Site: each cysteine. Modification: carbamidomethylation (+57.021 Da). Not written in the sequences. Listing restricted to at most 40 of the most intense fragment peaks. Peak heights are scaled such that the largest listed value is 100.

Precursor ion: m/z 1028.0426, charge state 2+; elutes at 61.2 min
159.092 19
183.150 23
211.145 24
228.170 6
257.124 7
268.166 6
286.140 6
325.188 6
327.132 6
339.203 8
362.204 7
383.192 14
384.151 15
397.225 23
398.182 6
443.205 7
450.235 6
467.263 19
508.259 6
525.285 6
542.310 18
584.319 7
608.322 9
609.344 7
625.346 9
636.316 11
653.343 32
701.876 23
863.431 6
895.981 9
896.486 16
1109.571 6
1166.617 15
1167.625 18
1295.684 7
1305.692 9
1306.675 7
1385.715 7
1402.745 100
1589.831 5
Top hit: AGQPLWPPVFVNLETQMK (fairly high)
Modifications: none
Elemental formula: C96H147N23O25S
Calculated mass: 2054.0659 Da
Precursor error: +2.3 ppm
Bonds covered: 6 of 17
Organism: Homo sapiens
Measured neutral mass: 2054.071 Da
Explained peaks:
- 863.431: y7+
- 1109.571: y9+
- 1305.692: y11+
- 1402.745: y12+
- 701.876: y12++
- 257.124: b3+
- 467.263: b5+
- 653.343: b6+
- 1385.715: y12-NH3+
- 450.235: b5-NH3+
- 636.316: b6-NH3+
- 625.346: a6+
- 183.150: int(PL-CO)
- 211.145: int(PL)
- 339.203: int(QPL)
- 397.225: int(PLW)
- 525.285: int(QPLW)
- 159.092: immonium W

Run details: Sample source (organism): Homo sapiens. Enzyme used for proteolysis: trypsin. The spectra were recorded with HCD fragmentation.